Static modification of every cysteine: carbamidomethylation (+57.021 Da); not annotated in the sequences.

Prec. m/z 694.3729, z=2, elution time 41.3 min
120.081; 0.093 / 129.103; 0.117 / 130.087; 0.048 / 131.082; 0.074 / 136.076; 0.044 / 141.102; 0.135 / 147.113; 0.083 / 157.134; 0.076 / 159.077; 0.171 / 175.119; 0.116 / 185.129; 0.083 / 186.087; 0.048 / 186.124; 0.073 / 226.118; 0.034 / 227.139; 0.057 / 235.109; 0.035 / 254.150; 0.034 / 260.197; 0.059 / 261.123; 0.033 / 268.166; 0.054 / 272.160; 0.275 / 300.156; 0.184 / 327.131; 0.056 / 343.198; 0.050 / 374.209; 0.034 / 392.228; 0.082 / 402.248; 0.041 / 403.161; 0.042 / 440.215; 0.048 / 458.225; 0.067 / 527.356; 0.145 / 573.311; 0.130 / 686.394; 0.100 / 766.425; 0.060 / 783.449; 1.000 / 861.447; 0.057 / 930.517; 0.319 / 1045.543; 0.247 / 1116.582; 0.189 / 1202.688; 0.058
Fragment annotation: {"175.119": "y1", "402.248": "y4", "573.311": "y6", "686.394": "y7", "783.449": "y8", "392.228": "y8(2+)", "930.517": "y9", "1045.543": "y10", "1116.582": "y11", "159.077": "b2", "272.160": "b3", "343.198": "b4", "458.225": "b5", "766.425": "y8-17", "254.150": "b3-18", "440.215": "b5-18", "131.082": "a2", "157.134": "int(AL-28)", "185.129": "int(AL)", "268.166": "int(PLG)", "300.156": "int(LAD)", "120.081": "imm F"}
Best hit: SALADFPLGNGAVR
ID confidence: almost certain
Monoisotopic mass: 1386.7256 Da
Bonds covered: 9 of 13
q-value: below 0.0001
Order not fixed by the main ion series: S1-A2, G9-N10, G11-V13

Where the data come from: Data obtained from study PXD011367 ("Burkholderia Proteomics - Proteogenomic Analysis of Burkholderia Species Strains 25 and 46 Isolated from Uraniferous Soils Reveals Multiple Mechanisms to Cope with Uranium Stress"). The sample is from Burkholderia sp. H5.7(2011). Sample details: strain: SRS-46; genome: SAMN08567954; material: cells; treatment: untreated (no uranium); dose: 0 µM uranium; time: 1 day; medium: 4 M medium with 0.04% yeast extract. Proteins were cut into peptides with trypsin. Measured on Q Exactive.